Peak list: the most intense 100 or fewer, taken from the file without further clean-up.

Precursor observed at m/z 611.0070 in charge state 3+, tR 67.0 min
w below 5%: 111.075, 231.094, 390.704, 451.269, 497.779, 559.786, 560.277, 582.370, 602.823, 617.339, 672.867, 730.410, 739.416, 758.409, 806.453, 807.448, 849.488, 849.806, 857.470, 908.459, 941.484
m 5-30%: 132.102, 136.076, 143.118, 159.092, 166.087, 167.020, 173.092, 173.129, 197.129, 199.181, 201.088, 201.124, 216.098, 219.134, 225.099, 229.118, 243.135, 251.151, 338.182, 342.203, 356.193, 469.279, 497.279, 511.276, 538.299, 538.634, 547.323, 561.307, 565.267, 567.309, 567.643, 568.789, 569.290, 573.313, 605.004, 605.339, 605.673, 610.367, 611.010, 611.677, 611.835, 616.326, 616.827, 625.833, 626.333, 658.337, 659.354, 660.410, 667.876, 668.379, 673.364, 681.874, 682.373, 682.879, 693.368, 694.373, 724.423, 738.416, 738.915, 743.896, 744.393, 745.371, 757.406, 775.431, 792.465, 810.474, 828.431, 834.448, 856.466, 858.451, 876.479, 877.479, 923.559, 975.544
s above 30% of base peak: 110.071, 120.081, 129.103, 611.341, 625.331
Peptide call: SSRFSKSQLDIIIHSL (0.99)
PTMs: none; Chemical formula: C81H135N23O25; Calculated mass: 1829.9999 Da; Error: -0.4 ppm; Protein match: X-ray repair cross-complementing protein 5 (XRCC5, P13010); Protein positions: 139-154; Taxon: Homo sapiens; Observed mass: 1829.999 Da
Labelled peaks:
y(1) 132.102
y(2) 219.134
y(3) 356.193
y(4) 469.279
y(7) 810.474
y(8) 923.559
b(6) 693.368
b(7)(2+) 390.704
b(8) 908.459
b(9)(2+) 511.276
b(10)(2+) 568.789
b(11)(2+) 625.331
b(12)(2+) 681.874
b(13)(2+) 738.416
y(2)-H2O 201.124
y(3)-H2O 338.182
y(4)-H2O 451.269
y(7)-H2O 792.465
b(10)-H2O(2+) 559.786
b(10)-NH3(2+) 560.277
b(11)-H2O(2+) 616.326
b(12)-H2O(2+) 672.867
b(12)-NH3(2+) 673.364
parent-H2O(3+) 605.004
parent(3+) 611.010
internal SQ 216.098
internal HS 225.099
internal LD 229.118
internal IH 251.151
internal LDI 342.203
Imm-H 110.071
Imm-F 120.081
Imm-H+i 111.075
b(10)(2+)+i 569.290
parent-H2O(3+)+i 605.339
parent-H2O(3+)+2i 605.673
parent(3+)+i 611.341
parent(3+)+2i 611.677
b(11)-H2O(2+)+i 616.827
b(11)(2+)+i 625.833
b(11)(2+)+2i 626.333
b(12)(2+)+i 682.373
b(12)(2+)+2i 682.879
b(6)+i 694.373
b(13)(2+)+i 738.915
b(13)(2+)+2i 739.416

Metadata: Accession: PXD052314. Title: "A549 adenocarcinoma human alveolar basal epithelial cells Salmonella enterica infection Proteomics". The study's record names Escherichia coli and Homo sapiens. Conditions of this sample: strain: A549; material: cells. The analysis was done without digesting the sample with a protease. MS/MS on Orbitrap Exploris 480, fragmentation by HCD.